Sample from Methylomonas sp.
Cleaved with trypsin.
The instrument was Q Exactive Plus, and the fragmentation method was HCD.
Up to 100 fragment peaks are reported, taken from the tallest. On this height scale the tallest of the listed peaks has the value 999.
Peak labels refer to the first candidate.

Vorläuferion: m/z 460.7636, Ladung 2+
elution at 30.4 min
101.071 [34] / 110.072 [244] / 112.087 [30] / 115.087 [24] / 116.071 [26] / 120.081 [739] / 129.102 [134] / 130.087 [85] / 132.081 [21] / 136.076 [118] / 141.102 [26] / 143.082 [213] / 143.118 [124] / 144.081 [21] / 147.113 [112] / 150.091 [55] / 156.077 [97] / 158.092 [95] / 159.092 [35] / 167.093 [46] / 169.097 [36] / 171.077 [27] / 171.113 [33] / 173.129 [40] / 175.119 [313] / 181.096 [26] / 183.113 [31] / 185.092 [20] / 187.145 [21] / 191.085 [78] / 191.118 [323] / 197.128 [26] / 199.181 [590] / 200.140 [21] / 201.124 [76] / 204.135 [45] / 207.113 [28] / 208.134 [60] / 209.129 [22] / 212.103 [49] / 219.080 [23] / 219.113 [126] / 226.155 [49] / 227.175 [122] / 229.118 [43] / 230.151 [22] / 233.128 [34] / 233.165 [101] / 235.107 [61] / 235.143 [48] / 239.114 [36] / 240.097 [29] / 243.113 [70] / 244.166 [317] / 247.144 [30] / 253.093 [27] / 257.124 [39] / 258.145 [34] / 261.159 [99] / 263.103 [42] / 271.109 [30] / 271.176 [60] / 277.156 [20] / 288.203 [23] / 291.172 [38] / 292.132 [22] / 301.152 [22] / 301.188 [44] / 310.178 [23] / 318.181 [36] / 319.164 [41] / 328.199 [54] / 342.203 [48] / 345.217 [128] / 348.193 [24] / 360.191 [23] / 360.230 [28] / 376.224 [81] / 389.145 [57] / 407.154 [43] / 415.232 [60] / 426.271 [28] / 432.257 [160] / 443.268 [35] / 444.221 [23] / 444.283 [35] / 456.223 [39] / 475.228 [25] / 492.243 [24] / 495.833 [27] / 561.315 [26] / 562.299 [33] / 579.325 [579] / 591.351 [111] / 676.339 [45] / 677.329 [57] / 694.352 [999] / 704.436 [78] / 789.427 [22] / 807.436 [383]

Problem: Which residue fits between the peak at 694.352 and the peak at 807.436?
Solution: The residue mass of leucine or isoleucine (L/I) is 113.084, which matches the gap of 113.084.

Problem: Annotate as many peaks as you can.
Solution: 175.119 y1 +R, 288.203 y2 +I, 432.257 y4 +SG, 579.325 y5 +F, 694.352 y6 +D, 807.436 y7 +L, 227.175 b2 +IL, 342.203 b3 +D, 158.092 y1-NH3, 271.176 y2-NH3, 328.199 y3-NH3, 415.232 y4-NH3, 561.315 y5-H2O, 562.299 y5-NH3, 676.339 y6-H2O, 677.329 y6-NH3, 789.427 y7-H2O, 199.181 a2, 143.118 internal-GI-CO, 171.113 internal-GI, 201.124 internal-LD-CO, 207.113 internal-FS-CO, 229.118 internal-LD, 235.107 internal-FS, 258.145 internal-SGI, 263.103 internal-DF, 292.132 internal-FSG, 407.154 internal-DFSG, 112.087 R-NH3 immonium, 120.081 F immonium

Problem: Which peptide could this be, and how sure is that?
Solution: ILDFSGIR (0.99)

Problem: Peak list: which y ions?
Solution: y1, y2, y4, y5, y6 and y7.

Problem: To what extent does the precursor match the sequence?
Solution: Error -0.1 ppm vs. calculated m/z 460.7636.

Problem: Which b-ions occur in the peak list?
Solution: b2 and b3.

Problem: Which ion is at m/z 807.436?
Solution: What appears at m/z 807.436 is y7, namely the last 7 residues (LDFSGIR), charge 1+.